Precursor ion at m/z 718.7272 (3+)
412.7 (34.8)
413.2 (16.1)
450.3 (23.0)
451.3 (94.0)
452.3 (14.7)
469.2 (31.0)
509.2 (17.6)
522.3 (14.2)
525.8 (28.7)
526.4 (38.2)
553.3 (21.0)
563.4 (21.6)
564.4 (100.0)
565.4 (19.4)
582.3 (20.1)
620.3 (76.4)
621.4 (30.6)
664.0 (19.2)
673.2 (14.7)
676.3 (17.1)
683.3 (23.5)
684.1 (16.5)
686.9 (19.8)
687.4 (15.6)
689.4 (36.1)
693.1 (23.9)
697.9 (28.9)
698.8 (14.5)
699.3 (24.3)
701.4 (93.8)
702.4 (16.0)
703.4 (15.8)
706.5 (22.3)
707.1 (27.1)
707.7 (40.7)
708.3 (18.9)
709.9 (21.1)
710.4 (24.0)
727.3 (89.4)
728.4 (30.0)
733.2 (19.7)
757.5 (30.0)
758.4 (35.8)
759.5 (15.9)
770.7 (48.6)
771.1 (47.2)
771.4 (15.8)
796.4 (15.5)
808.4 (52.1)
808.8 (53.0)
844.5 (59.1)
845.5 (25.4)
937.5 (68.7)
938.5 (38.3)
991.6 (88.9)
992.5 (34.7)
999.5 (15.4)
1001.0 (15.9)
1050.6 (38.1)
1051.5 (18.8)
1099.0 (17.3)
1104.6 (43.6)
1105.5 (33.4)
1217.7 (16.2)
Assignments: y4 450.3; y10^2 553.3; y5 563.4; b3 564.4; b3 M+1 565.4; b8^2 582.3; y6 620.3; y6 M+1 621.4; b10^2 or a4 699.3; b4 727.3; b4 M+1 728.4; y7 757.5; y8 844.5; y8 M+1 845.5; b6 937.5; b6 M+1 938.5; y9 991.6; y9 M+1 992.5; b7 1050.6; b7 M+1 1051.5; y10 1104.6; y10 M+1 1105.5; y11 1217.7
Call: (+304.21)-DSGYPLIIFSHGLGAFR
Confidence: firm
Chemical formula: C95[13C]7H153N23[15N]2O26; Precursor mass error: +0.2 ppm; Explained intensity: 45%; Bond coverage: 10 of 16; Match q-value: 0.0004; From protein: Platelet-activating factor acetylhydrolase 2, cytoplasmic (PAFAH2, Q99487); Observed mass: 2153.160 Da

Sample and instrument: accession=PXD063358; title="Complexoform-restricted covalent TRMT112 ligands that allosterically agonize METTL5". Taxonomy: Homo sapiens. Sample conditions: strain: Ramos; material: cells; extract: streptavidin enrichment of probe-labelled proteins (protein-directed ABPP); method: TMT multiplex, MS3, Orbitrap; multiplexed conditions: DMSO or competitors FWG-1A, FWG-1B, FWG-2A, FWG-2B (50 µM, 3 h) followed by alkyne probes FWG-3A, FWG-3B, FWG-4A, FWG-4B (10 µM, 1 h); fraction: 01. Digestion protease: trypsin. Ions fragmented via CID. Low-resolution MS/MS; allow 0.5 m/z on fragment masses.